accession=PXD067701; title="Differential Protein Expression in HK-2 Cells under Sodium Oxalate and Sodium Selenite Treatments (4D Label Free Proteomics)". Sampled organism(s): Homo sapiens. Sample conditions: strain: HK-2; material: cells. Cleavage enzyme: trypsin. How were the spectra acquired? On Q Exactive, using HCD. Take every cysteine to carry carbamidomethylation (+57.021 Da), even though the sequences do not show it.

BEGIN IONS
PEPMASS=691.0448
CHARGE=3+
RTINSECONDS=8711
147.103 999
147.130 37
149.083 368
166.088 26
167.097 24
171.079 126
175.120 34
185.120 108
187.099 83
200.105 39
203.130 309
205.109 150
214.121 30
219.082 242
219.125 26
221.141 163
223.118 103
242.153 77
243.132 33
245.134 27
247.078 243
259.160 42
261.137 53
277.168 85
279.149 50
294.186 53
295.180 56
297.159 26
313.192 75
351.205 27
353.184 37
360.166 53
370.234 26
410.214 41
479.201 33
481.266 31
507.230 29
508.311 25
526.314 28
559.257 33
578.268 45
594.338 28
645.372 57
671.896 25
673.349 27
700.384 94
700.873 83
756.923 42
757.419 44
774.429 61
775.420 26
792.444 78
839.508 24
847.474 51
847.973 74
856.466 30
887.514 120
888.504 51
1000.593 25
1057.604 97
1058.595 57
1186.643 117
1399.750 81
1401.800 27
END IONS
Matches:
1. DMIQALGGVEGILEHTLFK (confidence 99%)
Modified residues: none | Chemical formula: C93H151N23O28S | Calculated monoisotopic mass: 2070.0820 Da | Mass error: +14.8 ppm | Intensity explained: 29% | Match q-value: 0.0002 | Taxon: Homo sapiens | Measured neutral mass: 2070.113 Da | Stretches of unproven order: D1-M2, G7-V9, T16-L17, F18-K19
What each peak is: 247.078 [b2] | 219.082 [a2] | 887.514 [y7] | 1186.643 [y10] | 1057.604 [y9] | 700.384 [y13^2] | 1399.750 [y13] | 792.444 [y15^2] | 847.973 [y16-NH3^2] | 774.429 [y6] | 645.372 [y5] | 294.186 [y2] | 847.474 [y16-H2O^2] | 757.419 [y14^2 iso1] | 756.923 [y14^2] | 559.257 [b5] | 856.466 [y16^2] | 214.121 [internal GGV] | 1000.593 [y8] | 508.311 [y4]